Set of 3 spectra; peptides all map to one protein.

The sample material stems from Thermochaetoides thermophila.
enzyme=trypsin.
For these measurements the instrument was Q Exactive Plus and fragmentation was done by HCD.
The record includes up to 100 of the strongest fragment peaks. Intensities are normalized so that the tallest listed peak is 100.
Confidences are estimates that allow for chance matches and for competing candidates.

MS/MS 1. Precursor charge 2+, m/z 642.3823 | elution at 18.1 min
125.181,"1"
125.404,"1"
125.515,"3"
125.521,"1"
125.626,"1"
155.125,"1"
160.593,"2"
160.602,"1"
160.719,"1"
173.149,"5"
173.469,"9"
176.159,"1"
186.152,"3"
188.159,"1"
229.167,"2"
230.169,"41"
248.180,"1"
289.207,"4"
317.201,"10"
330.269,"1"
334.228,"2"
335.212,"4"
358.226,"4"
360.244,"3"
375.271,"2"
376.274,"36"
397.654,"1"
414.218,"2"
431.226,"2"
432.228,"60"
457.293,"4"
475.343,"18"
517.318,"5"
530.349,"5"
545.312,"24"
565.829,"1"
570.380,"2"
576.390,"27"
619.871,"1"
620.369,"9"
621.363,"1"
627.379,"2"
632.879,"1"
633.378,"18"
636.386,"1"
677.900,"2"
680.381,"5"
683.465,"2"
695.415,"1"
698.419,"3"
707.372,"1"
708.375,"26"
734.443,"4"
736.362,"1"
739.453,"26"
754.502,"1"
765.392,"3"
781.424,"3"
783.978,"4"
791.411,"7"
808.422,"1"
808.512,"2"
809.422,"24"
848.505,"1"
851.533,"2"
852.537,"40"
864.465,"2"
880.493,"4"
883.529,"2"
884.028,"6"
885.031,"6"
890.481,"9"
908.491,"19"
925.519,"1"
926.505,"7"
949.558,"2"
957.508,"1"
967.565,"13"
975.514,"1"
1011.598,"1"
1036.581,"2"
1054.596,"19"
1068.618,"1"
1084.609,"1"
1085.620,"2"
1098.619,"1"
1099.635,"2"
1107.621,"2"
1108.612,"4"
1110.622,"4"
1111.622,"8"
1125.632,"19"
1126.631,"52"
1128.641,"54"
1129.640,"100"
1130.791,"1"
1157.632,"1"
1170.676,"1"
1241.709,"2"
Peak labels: {"whole tag": 230.17, "a1": 289.21, "b1": 317.20, "y1": 376.27, "b2-H2O": 414.22, "b2": 432.23, "y2": 475.34, "a3": 517.32, "b3": 545.31, "y3": 576.39, "precursor-H2O++": 633.38, "a4": 680.38, "b4": 708.38, "y4": 739.45, "a5": 781.42, "b5-H2O": 791.41, "b5": 809.42, "y5": 852.54, "a6": 880.49, "b6-H2O": 890.48, "b6": 908.49, "y6-H2O": 949.56, "y6": 967.57}
Ranked matches: {"[TMT6plex]-SDLYTVK[TMT6plex]": 0.99}
Likely also present: [TMT6plex]-QVILAAGEGVARPGK[TMT6plex] (3+), giving b2 457.29, y3 530.35, b3 570.38, b4 683.47, b5 754.50, b8 1011.60, b9 1068.62, y9 1099.64, y10 1170.68, y11 1241.71

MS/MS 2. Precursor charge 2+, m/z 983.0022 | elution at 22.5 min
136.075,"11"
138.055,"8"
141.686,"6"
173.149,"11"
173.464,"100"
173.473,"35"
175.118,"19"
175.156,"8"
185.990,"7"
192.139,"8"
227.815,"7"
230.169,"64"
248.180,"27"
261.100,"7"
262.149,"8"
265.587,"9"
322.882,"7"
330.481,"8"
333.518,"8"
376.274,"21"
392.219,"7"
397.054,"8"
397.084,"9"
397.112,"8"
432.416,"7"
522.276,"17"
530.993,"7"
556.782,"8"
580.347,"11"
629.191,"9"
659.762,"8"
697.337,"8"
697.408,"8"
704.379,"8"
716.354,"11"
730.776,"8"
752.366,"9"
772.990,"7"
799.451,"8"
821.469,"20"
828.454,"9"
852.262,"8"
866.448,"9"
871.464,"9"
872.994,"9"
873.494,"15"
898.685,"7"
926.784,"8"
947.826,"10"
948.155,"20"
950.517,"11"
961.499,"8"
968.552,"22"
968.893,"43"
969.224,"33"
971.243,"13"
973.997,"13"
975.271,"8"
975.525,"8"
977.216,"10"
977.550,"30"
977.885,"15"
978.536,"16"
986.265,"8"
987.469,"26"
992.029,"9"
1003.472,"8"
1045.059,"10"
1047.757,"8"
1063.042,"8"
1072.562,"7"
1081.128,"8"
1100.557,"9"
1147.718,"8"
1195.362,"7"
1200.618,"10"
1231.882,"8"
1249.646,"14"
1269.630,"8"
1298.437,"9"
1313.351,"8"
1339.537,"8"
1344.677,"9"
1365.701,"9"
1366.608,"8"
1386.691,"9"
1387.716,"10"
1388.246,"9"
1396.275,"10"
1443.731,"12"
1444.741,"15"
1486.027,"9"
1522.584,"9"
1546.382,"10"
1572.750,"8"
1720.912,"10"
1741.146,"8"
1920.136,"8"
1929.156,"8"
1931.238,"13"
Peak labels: {"Y immonium": 136.08, "y1": 175.12, "whole tag": 230.17, "y2": 262.15, "b2": 522.28, "b4": 716.35, "y6": 752.37, "y8-NH3": 961.50, "precursor-H2O++": 974.00, "y8": 978.54, "b7": 987.47, "a8": 1072.56, "b8": 1100.56, "y11": 1249.65, "y12": 1386.69, "y13": 1443.73, "y13 isotope": 1444.74, "y14": 1572.75}
Ranked matches: {"[TMT6plex]-YEGHGVDILTFNQSR": 0.99}

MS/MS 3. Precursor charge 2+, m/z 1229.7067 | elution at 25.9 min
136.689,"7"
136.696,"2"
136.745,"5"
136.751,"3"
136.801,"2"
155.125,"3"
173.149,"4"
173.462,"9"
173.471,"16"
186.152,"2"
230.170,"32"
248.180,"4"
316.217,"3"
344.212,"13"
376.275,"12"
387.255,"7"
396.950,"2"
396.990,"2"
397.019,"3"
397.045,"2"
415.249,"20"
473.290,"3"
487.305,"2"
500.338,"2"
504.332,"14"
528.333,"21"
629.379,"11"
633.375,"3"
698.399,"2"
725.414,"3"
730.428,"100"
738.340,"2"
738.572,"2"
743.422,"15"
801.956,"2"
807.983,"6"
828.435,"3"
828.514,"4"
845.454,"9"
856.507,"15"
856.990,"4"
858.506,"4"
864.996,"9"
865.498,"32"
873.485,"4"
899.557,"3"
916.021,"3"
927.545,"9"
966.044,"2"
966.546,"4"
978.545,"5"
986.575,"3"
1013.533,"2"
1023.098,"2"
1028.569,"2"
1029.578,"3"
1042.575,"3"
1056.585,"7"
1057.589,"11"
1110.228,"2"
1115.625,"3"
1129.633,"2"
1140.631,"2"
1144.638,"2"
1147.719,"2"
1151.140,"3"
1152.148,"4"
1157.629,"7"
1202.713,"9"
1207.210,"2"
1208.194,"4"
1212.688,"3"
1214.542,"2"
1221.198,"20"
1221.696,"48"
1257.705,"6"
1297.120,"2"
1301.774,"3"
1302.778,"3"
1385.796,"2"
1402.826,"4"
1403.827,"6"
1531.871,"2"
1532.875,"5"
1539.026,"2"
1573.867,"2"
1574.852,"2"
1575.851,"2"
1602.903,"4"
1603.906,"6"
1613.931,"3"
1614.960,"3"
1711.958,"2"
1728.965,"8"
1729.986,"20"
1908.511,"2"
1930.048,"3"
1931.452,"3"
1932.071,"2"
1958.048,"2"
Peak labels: {"whole tag": 230.17, "a1": 316.22, "b1": 344.21, "y1": 376.28, "a2": 387.26, "b2": 415.25, "int. K[TMT6plex]D": 473.29, "y2-NH3": 487.31, "a3": 500.34, "y2": 504.33, "b3": 528.33, "b4": 629.38, "y3": 633.38, "b5-H2O": 725.41, "y4": 730.43, "b5": 743.42, "y10++": 801.96, "y5-NH3": 828.44, "a6": 828.51, "y5": 845.45, "b6": 856.51, "b12++": 865.00, "b7": 927.55, "y13++": 966.04, "y13++ isotope": 966.55, "b8": 1056.59, "a9": 1129.63, "b9": 1157.63, "y6": 1202.71, "precursor-NH3++": 1221.20, "precursor-NH3++ isotope": 1221.70, "y7": 1301.77, "y7 isotope": 1302.78, "y8-NH3": 1385.80, "y8": 1402.83, "y8 isotope": 1403.83, "y9": 1531.87, "y10": 1602.90, "y10 isotope": 1603.91, "b12-NH3": 1711.96}
Ranked matches: {"[TMT6plex]-NALTNLAETVK[TMT6plex]DPEQK[TMT6plex]": 0.99}

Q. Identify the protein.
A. UTP--glucose-1-phosphate uridylyltransferase (CTHT_0053750, G0SBJ0, Chaetomium thermophilum).

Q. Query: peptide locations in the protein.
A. NALTNLAETVKDPEQK (131-146), YEGHGVDILTFNQSR (274-288), SDLYTVK (501-507).

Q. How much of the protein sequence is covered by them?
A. They cover 6% of the protein, 38 of its 602 residues.